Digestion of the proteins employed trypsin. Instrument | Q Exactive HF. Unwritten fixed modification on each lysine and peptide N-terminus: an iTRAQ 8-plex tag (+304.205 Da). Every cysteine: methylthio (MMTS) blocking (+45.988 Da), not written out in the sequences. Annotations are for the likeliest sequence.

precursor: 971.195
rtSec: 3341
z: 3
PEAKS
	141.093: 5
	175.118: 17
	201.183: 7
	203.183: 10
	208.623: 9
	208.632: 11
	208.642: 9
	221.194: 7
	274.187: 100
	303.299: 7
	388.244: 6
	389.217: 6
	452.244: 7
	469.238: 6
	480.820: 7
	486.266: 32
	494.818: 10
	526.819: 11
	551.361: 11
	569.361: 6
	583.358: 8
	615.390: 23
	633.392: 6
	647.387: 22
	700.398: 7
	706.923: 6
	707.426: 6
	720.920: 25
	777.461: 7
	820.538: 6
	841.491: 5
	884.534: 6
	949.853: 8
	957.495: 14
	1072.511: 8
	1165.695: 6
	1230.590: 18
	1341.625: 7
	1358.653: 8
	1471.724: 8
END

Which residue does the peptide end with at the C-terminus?
It is arginine (R).

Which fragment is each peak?
ion	m/z
y1	175.12
y2	274.19
y3	389.22
y4	486.27
y6	700.40
y8	957.50
y9	1072.51
y11	1230.59
y12	1358.65
y13	1471.72
b1	452.24
b2	884.53
b4(2+)	526.82
b5	1165.70
b5(2+)	583.36
b6(2+)	647.39
b7(2+)	720.92
b8(2+)	777.46
b9(2+)	841.49
y4-17	469.24
y12-17	1341.63
b2-64	820.54
precursor-64(3+)	949.85

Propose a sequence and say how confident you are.
M[Oxidation]KPAIQFIQGTDEQTIPDVR - 99%

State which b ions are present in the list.
b1, b2, b4, b5, b6, b7, b8 and b9.